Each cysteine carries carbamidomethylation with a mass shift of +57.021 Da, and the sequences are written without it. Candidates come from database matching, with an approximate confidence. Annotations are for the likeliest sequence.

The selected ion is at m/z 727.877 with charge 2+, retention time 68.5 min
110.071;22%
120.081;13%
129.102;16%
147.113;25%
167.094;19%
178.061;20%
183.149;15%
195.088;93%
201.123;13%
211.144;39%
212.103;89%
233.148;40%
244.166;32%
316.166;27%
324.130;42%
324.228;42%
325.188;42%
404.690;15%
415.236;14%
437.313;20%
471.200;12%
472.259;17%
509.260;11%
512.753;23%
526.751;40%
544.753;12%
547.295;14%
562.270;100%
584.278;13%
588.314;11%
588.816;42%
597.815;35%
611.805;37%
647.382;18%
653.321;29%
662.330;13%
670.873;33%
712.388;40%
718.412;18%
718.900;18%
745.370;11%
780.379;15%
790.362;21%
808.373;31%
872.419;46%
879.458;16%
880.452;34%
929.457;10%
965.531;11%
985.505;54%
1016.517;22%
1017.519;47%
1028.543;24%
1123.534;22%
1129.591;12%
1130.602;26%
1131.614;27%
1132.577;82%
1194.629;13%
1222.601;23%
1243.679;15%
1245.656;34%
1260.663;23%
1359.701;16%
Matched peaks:
233.148 → y2 +TL
647.382 → y6
1131.614 → y10
1260.663 → y11 +E
195.088 → b2 +GH
324.130 → b3 +E
471.200 → b4 +F
584.278 → b5 +L
808.373 → b7 +SH
404.690 → b7 2+
526.751 → b9 2+ +PF
1123.534 → b10 +A
562.270 → b10 2+
1222.601 → b11 +V
611.805 → b11 2+
662.330 → b12 2+ +T
790.362 → b7-H2O
653.321 → b12-H2O 2+
167.094 → a2
780.379 → a7
316.166 → internal PFA
415.236 → internal PFAV
110.071 → imm H
120.081 → imm F
Suggested sequence: GHEFLSHPFAVTL
Match probability: 99%
Elemental formula: C69H99N17O18; Bonds covered: 9 of 12; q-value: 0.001; Source protein: Prolow-density lipoprotein receptor-related protein 1 (Lrp1, Q91ZX7); Residues: 1475-1487; Taxon: Mus musculus; Specificity: one end was not made by the enzyme; Residues the ladder does not order: G1-H2, S6-H7, P8-F9

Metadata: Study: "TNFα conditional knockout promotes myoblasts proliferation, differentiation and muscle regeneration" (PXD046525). Material from Mus musculus was analysed. Sample conditions: material: primary myoblasts; genotype: floxed control (Tnf flox); time: 2 days differentiation; extract: nuclear protein fraction. Proteins were digested with trypsin. Measured on Orbitrap Exploris 480 (HCD).